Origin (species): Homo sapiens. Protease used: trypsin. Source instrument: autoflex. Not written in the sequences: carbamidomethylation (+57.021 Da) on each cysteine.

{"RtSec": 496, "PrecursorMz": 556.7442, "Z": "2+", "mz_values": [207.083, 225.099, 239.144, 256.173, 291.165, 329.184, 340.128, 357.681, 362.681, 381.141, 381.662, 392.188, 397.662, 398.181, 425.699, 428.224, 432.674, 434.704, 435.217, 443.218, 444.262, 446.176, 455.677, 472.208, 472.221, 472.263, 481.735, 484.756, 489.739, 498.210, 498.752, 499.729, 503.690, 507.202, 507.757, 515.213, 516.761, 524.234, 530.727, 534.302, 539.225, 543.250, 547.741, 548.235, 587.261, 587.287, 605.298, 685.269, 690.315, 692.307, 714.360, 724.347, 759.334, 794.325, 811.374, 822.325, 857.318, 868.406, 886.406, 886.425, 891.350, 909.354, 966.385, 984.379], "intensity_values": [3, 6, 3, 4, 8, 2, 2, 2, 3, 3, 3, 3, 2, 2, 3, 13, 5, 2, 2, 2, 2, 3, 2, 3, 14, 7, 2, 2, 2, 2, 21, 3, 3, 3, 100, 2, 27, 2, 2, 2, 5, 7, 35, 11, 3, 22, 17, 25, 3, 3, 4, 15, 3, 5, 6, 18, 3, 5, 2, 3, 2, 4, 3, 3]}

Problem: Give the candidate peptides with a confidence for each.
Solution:
- VRS(ph)FDHSGK (99%)

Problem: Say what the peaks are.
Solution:
225.099	HS internal
256.173	b2+
291.165	y3+
362.681	b6-H3PO4++
428.224	y4+
434.704	b8-H3PO4++
446.176	b7-H2O++
472.263	b4-H3PO4+
498.210	y8-H2O++
507.757	precursor-H3PO4++
543.250	y5+
547.741	precursor-H2O++
548.235	precursor-NH3++
587.287	b5-H3PO4+
685.269	b5+
690.315	y6+
724.347	b6-H3PO4+
759.334	y7-H3PO4+
811.374	b7-H3PO4+
822.325	b6+
857.318	y7+
868.406	b8-H3PO4+
891.350	b7-H2O+
909.354	b7+
966.385	b8+

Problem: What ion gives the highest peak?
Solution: At m/z 507.757 the ion is precursor-H3PO4++, which denotes the whole peptide after loss of phosphoric acid.

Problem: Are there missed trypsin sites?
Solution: 1, namely after R2.

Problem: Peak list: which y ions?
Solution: y3, y4, y5, y6 and y7.

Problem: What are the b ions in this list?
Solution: b2, b5, b6, b7 and b8.